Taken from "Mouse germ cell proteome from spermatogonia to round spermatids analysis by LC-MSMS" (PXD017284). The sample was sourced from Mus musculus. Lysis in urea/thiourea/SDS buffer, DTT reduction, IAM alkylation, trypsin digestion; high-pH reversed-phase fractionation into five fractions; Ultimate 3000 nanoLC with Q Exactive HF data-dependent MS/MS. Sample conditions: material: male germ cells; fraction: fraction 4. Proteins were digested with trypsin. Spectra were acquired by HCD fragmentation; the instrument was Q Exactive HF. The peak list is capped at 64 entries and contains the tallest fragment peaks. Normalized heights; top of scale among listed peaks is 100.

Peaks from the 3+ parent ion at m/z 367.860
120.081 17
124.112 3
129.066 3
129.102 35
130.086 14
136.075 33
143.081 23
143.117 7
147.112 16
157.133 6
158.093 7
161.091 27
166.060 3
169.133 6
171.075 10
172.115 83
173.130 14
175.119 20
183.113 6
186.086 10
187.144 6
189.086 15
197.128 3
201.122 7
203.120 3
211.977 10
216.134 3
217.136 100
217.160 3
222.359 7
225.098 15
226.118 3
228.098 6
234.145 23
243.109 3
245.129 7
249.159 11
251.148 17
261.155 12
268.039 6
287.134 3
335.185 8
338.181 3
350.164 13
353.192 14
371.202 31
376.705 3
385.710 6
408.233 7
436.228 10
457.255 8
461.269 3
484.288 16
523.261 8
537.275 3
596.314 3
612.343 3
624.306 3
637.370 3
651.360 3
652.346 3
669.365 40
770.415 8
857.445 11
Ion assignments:
- a2, 217.14
- y6, 669.37
- y1-H2O, 129.10
- y3, 371.20
- y2, 234.15
- y1, 147.11
- y4, 484.29
- y3-H2O, 353.19
- y1-NH3, 130.09
- y8, 857.45
- GQLH internal, 436.23
- y7, 770.42
- y6^2, 335.19
- b2, 245.13
- y7^2, 385.71
- LHS internal, 338.18
- y2-H2O, 216.13
- y5, 612.34
- y6-H2O, 651.36
- y7-H2O^2, 376.71
- TGQ internal, 287.13
What it could be:
1. MISTGQLHSK (0.99)
Mods: none; Formula: C46H80N14O15S; Calculated monoisotopic mass: 1100.5648 Da; Explained intensity: 44%; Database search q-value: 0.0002; Source protein: Acrosomal protein KIAA1210 (Kiaa1210, E9Q0C6); Residues: 927-936; Species: Mus musculus; Stretches of unproven order: M1-I2